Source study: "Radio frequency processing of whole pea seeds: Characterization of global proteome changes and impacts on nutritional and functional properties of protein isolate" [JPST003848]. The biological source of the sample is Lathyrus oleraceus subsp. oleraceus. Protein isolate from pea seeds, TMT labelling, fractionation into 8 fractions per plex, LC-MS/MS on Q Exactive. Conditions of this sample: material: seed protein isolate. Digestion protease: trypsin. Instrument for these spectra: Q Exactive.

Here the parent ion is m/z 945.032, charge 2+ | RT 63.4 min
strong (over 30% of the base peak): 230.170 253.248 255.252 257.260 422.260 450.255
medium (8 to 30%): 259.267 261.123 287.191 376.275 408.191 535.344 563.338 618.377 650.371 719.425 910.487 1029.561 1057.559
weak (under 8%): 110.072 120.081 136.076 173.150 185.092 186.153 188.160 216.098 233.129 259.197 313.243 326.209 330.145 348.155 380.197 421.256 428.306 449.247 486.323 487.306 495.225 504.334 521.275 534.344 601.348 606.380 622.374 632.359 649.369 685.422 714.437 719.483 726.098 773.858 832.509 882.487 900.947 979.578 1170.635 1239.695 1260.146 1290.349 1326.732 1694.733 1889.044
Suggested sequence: (+229.16)-GYISPYFITNQK(+229.16), probability 99%
Chemical formula: C84[13C]8H139N17[15N]2O23 | Intensity explained: 58% | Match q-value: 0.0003 | Precursor neutral mass: 1888.049 Da
Explained peaks: {"imm. F": 120.081, "imm. Y": 136.076, "internal-SP": 185.092, "internal-TN": 216.098, "intact tag": 230.170, "internal-PY-28": 233.129, "a1": 259.197, "internal-PY": 261.123, "b1": 287.191, "internal-SPY-18": 330.145, "internal-SPY": 348.155, "y1": 376.275, "internal-PYF": 408.191, "a2": 422.260, "b2": 450.255, "y2-18": 486.323, "y2-17": 487.306, "internal-SPYF": 495.225, "y2": 504.334, "internal-PYFI": 521.275, "a3": 535.344, "b3": 563.338, "y3-17": 601.348, "y3": 618.377, "a4": 622.374, "b4-18": 632.359, "b4": 650.371, "y4": 719.425, "y5": 832.509, "a6": 882.487, "b6": 910.487, "y6": 979.578, "a7": 1029.561, "b7": 1057.559, "b8": 1170.635, "y8": 1239.695, "y9": 1326.732}